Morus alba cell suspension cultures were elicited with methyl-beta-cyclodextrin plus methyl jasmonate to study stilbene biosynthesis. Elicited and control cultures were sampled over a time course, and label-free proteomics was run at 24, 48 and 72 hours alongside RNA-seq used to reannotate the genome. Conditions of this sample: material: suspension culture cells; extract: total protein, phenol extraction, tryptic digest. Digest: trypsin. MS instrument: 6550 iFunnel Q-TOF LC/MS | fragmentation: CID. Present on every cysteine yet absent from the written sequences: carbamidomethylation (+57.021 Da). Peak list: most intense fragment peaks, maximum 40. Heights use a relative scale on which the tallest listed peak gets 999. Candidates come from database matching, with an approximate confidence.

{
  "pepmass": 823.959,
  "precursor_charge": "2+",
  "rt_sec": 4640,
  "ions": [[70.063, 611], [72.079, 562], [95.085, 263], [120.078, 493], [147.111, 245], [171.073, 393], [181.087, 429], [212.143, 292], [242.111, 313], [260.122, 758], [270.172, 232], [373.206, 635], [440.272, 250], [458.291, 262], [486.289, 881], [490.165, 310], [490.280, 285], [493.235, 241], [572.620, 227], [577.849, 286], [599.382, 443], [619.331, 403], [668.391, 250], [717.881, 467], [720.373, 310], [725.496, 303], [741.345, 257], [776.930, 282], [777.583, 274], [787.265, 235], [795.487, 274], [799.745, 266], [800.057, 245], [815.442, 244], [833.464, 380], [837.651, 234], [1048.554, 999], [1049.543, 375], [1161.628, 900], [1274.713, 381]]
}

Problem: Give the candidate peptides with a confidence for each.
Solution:
  TSALLLSQITEETIK | probable, 90%

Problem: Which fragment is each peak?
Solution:
mz,ion
147.111,y1
171.073,b2-H2O
242.111,b3-H2O
260.122,b3
373.206,b4
458.291,a5
486.289,b5
490.280,y4
599.382,b6
619.331,y5
668.391,b7-H2O
720.373,y6
815.442,p-NH3²⁺
833.464,y7
1048.554,y9
1161.628,y10
1274.713,y11

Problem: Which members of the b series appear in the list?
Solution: b3, b4, b5 and b6.

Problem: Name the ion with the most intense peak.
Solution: Assignment for m/z 1048.554: y9, i.e. the last 9 residues (SQITEETIK), charge 1+.